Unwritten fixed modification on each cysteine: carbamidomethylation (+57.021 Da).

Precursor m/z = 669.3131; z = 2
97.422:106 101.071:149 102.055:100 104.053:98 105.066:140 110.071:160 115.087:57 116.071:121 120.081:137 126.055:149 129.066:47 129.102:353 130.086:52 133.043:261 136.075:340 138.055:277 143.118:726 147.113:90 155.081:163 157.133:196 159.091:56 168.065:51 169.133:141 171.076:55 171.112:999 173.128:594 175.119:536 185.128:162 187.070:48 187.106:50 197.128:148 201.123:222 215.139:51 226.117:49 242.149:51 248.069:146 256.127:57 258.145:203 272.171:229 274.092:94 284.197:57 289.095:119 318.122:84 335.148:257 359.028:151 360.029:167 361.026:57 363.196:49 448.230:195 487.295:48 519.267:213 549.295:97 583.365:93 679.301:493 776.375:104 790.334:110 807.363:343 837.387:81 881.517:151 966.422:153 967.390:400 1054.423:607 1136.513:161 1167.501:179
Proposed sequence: VALSCQCALCR - 99%
Elemental formula: C52H92N18O17S3
Calculated mass: 1336.6050 Da
Mass error: +5.0 ppm
Explained intensity: 59%
Bond coverage: 9 of 10
Cleavage: one end was not made by the enzyme
Residues whose order the peaks leave open: V1-A2
Assignments: 101.071 [imm Q]; 133.043 [imm C(cam)]; 143.118 [a2]; 157.133 [int AL-CO]; 171.112 [b2]; 173.128 [int LS-CO]; 175.119 [y1]; 185.128 [int AL]; 201.123 [int LS]; 248.069 [int SC]; 284.197 [b3]; 289.095 [int CQ]; 318.122 [y2-NH3]; 335.148 [y2]; 448.230 [y3]; 519.267 [y4]; 679.301 [y5]; 790.334 [y6-NH3]; 807.363 [y6]; 967.390 [y7]; 1054.423 [y8]; 1167.501 [y9]

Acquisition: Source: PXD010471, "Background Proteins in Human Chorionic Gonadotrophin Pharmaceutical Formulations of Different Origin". The sample was obtained from Homo sapiens. The peptides come from proteins digested with trypsin. The mass spectrometer used was Q Exactive, with HCD as the fragmentation method.